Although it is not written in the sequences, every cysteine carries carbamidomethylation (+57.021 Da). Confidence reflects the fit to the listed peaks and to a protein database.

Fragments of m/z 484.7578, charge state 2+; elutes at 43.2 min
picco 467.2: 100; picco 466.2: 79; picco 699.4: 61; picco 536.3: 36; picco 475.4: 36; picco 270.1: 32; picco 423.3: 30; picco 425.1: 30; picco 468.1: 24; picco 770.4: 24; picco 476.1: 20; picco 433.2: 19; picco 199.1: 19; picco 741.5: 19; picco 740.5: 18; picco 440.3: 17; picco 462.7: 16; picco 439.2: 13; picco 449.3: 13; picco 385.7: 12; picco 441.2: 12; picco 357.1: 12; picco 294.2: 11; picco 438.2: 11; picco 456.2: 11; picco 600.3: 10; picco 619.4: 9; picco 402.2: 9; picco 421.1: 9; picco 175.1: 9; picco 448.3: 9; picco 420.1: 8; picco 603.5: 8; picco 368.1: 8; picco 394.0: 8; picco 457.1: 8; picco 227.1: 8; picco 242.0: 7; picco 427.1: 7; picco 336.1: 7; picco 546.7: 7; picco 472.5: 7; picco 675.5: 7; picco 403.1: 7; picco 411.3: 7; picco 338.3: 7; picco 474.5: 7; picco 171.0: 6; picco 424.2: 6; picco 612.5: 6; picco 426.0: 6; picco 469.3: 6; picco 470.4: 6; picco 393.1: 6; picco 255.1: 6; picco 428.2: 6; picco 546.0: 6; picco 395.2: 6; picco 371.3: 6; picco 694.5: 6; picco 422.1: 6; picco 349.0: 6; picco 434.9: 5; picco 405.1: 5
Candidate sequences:
#1 [+27.9949]-GIAYIEFK	medium
Fragment assignments:
picco 467.2: 100 none; picco 466.2: 79 none; picco 699.4: 61 y5; picco 536.3: 36 y4; picco 475.4: 36 p-H2O 2+; picco 270.1: 32 b3; picco 423.3: 30 y3; picco 425.1: 30 none; picco 468.1: 24 none; picco 770.4: 24 y6; picco 476.1: 20 none; picco 433.2: 19 b4; picco 199.1: 19 b2; picco 741.5: 19 none; picco 740.5: 18 none; picco 440.3: 17 none; picco 462.7: 16 none; picco 439.2: 13 none; picco 449.3: 13 none; picco 385.7: 12 y6 2+; picco 441.2: 12 none; picco 357.1: 12 none; picco 294.2: 11 y2; picco 438.2: 11 none; picco 456.2: 11 none; picco 600.3: 10 none; picco 619.4: 9 none; picco 402.2: 9 none; picco 421.1: 9 none; picco 175.1: 9 none; picco 448.3: 9 none; picco 420.1: 8 none; picco 603.5: 8 none; picco 368.1: 8 none; picco 394.0: 8 none; picco 457.1: 8 none; picco 227.1: 8 none; picco 242.0: 7 none; picco 427.1: 7 none; picco 336.1: 7 none; picco 546.7: 7 none; picco 472.5: 7 none; picco 675.5: 7 b6; picco 403.1: 7 none; picco 411.3: 7 none; picco 338.3: 7 none; picco 474.5: 7 none; picco 171.0: 6 a2; picco 424.2: 6 y3 13C; picco 612.5: 6 none; picco 426.0: 6 none; picco 469.3: 6 none; picco 470.4: 6 none; picco 393.1: 6 none; picco 255.1: 6 none; picco 428.2: 6 none; picco 546.0: 6 none; picco 395.2: 6 none; picco 371.3: 6 none; picco 694.5: 6 none; picco 422.1: 6 none; picco 349.0: 6 none; picco 434.9: 5 none; picco 405.1: 5 none

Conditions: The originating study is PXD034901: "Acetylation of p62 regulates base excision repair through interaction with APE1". Organism(s): Homo sapiens. Recorded for this sample: material: cells; genotype: Flag-p62 K264Q (acetylation-mimic) expression; treatment: pull-down bait Flag-p62-K264Q; extract: Flag-M2 affinity purification. The protein sample was treated with trypsin for digestion. Mass spectrometer: LTQ Orbitrap Elite. Fragmentation method: CID. Expect fragment mass errors of up to 0.5 m/z.